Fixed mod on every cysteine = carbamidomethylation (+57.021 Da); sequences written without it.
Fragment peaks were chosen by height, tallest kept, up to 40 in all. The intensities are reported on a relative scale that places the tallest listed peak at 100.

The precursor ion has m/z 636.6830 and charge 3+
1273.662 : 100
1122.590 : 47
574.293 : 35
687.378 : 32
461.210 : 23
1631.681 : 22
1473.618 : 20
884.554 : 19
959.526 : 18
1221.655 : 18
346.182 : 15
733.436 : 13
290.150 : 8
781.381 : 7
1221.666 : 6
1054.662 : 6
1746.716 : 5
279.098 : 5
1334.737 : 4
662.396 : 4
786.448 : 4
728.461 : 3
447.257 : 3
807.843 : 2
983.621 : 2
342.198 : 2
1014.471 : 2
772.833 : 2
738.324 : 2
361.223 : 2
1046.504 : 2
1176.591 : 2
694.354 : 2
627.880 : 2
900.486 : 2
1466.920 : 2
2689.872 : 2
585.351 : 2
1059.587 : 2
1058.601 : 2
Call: AVAGLHIAPEYVLIDGNR
Confidence: 90%
Modifications: none
Precursor mass error: +0.4 ppm
Stretches of unproven order: A1-I7, P9-E10, G16-R18
Fragment assignments: 346.182 y3; 461.210 y4; 574.293 y5; 687.378 y6; 786.448 y7; 662.396 b7; 733.436 b8; 959.526 b10; 1122.590 b11; 1221.666 b12; 1334.737 b13

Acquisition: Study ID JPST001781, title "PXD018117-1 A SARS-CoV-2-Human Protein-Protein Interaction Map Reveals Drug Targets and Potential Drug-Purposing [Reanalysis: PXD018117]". enzyme=trypsin. The instrument in this experiment was Q Exactive Plus.